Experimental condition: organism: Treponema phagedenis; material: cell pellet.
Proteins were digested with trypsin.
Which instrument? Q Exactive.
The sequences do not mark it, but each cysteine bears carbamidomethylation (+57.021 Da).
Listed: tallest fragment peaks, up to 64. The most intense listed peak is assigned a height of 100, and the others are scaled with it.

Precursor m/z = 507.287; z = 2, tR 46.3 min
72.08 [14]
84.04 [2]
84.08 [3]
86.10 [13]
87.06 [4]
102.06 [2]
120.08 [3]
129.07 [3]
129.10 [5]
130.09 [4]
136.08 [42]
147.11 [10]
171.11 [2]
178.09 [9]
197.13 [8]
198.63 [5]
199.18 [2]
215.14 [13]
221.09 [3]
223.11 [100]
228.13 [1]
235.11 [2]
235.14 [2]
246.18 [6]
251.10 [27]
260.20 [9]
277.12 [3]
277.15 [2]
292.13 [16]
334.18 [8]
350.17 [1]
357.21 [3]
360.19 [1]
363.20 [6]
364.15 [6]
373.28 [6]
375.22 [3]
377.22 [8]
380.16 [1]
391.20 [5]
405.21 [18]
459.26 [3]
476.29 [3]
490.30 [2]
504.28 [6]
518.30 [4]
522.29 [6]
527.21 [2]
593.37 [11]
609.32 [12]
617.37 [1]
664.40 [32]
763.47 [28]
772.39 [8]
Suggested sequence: SYVAGYLIK
Match confidence: almost certain
Modifications: none
Formula: C49H76N10O13
Cleavages seen: 6 of 8
What each peak is:
72.08 [14] [Imm-V]
84.04 [2] [unknown]
84.08 [3] [Imm-K-NH3]
86.10 [13] [Imm-L/I]
87.06 [4] [unknown]
102.06 [2] [unknown]
120.08 [3] [unknown]
129.07 [3] [int(AG)]
129.10 [5] [y1-H2O]
130.09 [4] [y1-NH3]
136.08 [42] [Imm-Y]
147.11 [10] [y1]
171.11 [2] [int(VA)]
178.09 [9] [unknown]
197.13 [8] [unknown]
198.63 [5] [unknown]
199.18 [2] [unknown]
215.14 [13] [unknown]
221.09 [3] [int(GY)]
223.11 [100] [a2]
228.13 [1] [int(VAG)]
235.11 [2] [unknown]
235.14 [2] [unknown]
246.18 [6] [unknown]
251.10 [27] [b2]
260.20 [9] [y2]
277.12 [3] [unknown]
277.15 [2] [int(YL)]
292.13 [16] [int(AGY)]
334.18 [8] [int(YVA)]
350.17 [1] [b3]
357.21 [3] [unknown]
360.19 [1] [unknown]
363.20 [6] [unknown]
364.15 [6] [unknown]
373.28 [6] [y3]
375.22 [3] [unknown]
377.22 [8] [unknown]
380.16 [1] [unknown]
391.20 [5] [int(YVAG)]
405.21 [18] [int(AGYL)]
459.26 [3] [unknown]
476.29 [3] [unknown]
490.30 [2] [unknown]
504.28 [6] [unknown]
518.30 [4] [unknown]
522.29 [6] [unknown]
527.21 [2] [unknown]
593.37 [11] [y5]
609.32 [12] [unknown]
617.37 [1] [unknown]
664.40 [32] [y6]
763.47 [28] [y7]
772.39 [8] [unknown]
Probably mixed in: EIYSFEVK, 2+, precursor 507.76. Ions: y2 246.18, y3 375.22, y4 522.29, y5 609.32, y6 772.39